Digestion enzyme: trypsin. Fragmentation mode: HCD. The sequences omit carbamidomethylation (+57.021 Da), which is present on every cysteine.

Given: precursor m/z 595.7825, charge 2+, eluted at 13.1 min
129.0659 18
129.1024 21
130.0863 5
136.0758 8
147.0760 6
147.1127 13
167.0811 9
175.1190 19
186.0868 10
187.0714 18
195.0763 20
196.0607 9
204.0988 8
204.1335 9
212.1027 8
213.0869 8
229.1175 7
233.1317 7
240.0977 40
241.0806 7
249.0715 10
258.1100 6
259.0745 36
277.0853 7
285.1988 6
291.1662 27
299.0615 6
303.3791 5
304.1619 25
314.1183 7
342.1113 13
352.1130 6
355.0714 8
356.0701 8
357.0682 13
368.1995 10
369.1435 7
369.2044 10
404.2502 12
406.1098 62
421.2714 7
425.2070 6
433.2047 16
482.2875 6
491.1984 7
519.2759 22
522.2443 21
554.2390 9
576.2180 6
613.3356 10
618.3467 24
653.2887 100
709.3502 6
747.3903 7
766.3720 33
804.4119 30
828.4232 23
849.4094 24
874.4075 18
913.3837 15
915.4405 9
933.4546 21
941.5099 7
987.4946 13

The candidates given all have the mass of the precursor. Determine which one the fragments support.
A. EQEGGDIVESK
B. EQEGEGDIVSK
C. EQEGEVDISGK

It is C, EQEGEVDISGK. Matching the b and y ions to the spectrum gives 5 for A, 6 for B and 10 for C.

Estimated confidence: very strong, 99%
What each peak is: 147.1127 [y1+], 204.1335 [y2+], 291.1662 [y3+], 404.2502 [y4+], 519.2759 [y5+], 618.3467 [y6+], 747.3903 [y7+], 804.4119 [y8+], 933.4546 [y9+], 258.1100 [b2+], 129.1024 [y1-H2O+], 130.0863 [y1-NH3+], 915.4405 [y9-H2O+], 240.0977 [b2-H2O+], 241.0806 [b2-NH3+], 369.1435 [b3-H2O+]